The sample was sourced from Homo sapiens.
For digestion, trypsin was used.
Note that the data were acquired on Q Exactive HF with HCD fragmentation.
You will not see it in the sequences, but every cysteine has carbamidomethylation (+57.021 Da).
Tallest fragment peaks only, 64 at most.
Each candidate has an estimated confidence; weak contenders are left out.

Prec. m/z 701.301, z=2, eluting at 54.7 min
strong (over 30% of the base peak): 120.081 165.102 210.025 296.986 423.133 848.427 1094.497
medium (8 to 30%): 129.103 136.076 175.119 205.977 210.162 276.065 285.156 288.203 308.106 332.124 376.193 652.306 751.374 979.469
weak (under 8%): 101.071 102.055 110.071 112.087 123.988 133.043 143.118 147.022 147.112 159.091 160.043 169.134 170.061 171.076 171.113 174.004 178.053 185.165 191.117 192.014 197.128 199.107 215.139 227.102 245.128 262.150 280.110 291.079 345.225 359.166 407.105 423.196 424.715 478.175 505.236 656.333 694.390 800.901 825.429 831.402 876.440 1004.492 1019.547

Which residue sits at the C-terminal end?
The residue is arginine (R).

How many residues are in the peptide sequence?
Residue count: 11.

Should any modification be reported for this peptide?
No modification to report.

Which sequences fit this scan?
{"FCDMPVFENSR": 0.99}

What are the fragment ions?
102.055 [Imm-E]; 112.087 [Imm-R-NH3]; 120.081 [Imm-F]; 133.043 [Imm-C(cam)]; 169.134 [internal PV-CO]; 175.119 [y1]; 197.128 [internal PV]; 245.128 [y2-NH3]; 262.150 [y2]; 276.065 [internal CD]; 280.110 [a2]; 308.106 [b2]; 359.166 [y3-NH3]; 376.193 [y3]; 407.105 [internal CDM]; 423.133 [b3]; 424.715 [y7++]; 505.236 [y4]; 652.306 [y5]; 751.374 [y6]; 831.402 [y7-NH3]; 848.427 [y7]; 979.469 [y8]; 1094.497 [y9]

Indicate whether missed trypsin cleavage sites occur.
No site was missed.